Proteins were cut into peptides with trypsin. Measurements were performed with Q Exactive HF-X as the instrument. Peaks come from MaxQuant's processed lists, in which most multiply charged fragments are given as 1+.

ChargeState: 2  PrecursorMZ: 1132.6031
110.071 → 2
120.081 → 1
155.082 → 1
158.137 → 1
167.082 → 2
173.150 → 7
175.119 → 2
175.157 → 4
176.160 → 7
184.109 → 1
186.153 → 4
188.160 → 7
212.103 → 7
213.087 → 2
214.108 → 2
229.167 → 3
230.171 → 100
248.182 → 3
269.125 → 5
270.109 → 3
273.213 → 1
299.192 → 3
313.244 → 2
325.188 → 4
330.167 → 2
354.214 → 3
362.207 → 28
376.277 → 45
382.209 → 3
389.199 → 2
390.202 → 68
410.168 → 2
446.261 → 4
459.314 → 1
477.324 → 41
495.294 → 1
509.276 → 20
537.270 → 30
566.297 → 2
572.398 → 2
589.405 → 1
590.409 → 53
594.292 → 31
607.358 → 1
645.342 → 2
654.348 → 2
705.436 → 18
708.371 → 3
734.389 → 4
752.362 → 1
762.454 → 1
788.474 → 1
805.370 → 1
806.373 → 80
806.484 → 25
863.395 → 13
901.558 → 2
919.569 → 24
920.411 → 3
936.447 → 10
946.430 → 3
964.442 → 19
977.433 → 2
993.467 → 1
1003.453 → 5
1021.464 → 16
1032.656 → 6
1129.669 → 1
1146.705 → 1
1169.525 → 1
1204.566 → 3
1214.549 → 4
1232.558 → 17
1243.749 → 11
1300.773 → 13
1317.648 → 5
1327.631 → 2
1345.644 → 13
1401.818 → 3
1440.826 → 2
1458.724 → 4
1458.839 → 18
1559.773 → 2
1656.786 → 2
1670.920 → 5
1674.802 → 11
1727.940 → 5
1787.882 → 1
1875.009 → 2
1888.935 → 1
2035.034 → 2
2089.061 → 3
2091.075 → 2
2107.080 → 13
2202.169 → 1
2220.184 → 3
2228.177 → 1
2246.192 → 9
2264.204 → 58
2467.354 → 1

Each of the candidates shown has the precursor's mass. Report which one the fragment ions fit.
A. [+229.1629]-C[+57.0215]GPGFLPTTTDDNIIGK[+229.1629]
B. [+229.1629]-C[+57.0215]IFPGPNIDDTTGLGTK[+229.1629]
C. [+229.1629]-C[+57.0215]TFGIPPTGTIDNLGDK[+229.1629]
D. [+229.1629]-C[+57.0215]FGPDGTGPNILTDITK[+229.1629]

D ([+229.1629]-C[+57.0215]FGPDGTGPNILTDITK[+229.1629]). b and y ions with a match: 4 for A, 6 for B, 4 for C and 29 for D.

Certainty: near certain
Identified fragments:
immonium F: 120.081
int(GP): 155.082
int(PN-CO): 184.109
int(PN): 212.103
int(PD): 213.087
tag ion: 230.171
int(GPN): 269.125
int(GPD): 270.109
int(PNI): 325.188
int(LTD): 330.167
a1: 362.207
y1: 376.277
int(GPNI): 382.209
b1: 390.202
y2-H2O: 459.314
y2: 477.324
a2: 509.276
b2: 537.270
a3: 566.297
y3-H2O: 572.398
y3: 590.409
b3: 594.292
int(PNILTD): 654.348
y4: 705.436
y5-H2O: 788.474
b5: 806.373
y5: 806.484
b6: 863.395
y6-H2O: 901.558
y6: 919.569
a7: 936.447
b7-H2O: 946.430
b7: 964.442
a8: 993.467
b8-H2O: 1003.453
b8: 1021.464
y7: 1032.656
y8-NH3: 1129.669
y8: 1146.705
a10: 1204.566
b10-H2O: 1214.549
b10: 1232.558
y9: 1243.749
y10: 1300.773
a11: 1317.648
b11-H2O: 1327.631
b11: 1345.644
y11: 1401.818
y12-H2O: 1440.826
b12: 1458.724
y12: 1458.839
b13: 1559.773
b14-H2O: 1656.786
y14: 1670.920
b14: 1674.802
y15: 1727.940
b15: 1787.882
y16: 1875.009
b16: 1888.935
precursor: 2264.204